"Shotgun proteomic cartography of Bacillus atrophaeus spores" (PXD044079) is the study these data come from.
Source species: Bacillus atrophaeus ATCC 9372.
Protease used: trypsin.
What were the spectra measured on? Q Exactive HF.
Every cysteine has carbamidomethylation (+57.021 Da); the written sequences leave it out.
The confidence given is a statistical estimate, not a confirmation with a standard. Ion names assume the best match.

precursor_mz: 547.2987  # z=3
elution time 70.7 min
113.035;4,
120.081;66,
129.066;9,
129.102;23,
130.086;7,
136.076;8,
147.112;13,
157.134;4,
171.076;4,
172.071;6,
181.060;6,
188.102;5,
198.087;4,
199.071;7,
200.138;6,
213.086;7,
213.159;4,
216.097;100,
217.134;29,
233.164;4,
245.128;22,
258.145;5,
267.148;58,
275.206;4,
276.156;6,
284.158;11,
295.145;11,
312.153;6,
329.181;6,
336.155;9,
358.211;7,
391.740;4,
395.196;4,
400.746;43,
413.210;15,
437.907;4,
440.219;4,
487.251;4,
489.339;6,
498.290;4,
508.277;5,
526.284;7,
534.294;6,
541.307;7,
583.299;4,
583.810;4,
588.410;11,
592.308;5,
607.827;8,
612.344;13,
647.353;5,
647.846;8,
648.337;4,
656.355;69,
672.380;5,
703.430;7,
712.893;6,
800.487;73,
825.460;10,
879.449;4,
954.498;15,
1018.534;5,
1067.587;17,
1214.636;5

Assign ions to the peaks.
120.081,immonium F
129.102,y1-H2O
130.086,y1-NH3
147.112,y1
188.102,a2
198.087,b2-H2O
199.071,b2-NH3
200.138,internal-AK
216.097,b2
217.134,internal-PF-CO
245.128,internal-PF
258.145,y2-H2O
276.156,y2
312.153,b3-NH3
329.181,b3
358.211,internal-IPF
413.210,y3
437.907,y11^3+
487.251,internal-PFLE
534.294,y9^2+
541.307,y4
607.827,y10^2+
612.344,y5
647.353,y11-H2O^2+
647.846,y11-NH3^2+
656.355,y11^2+
712.893,y12^2+
825.460,y7
954.498,y8
1067.587,y9

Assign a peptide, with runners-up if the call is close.
TNIPFLENVAKHEK (confidence 99%)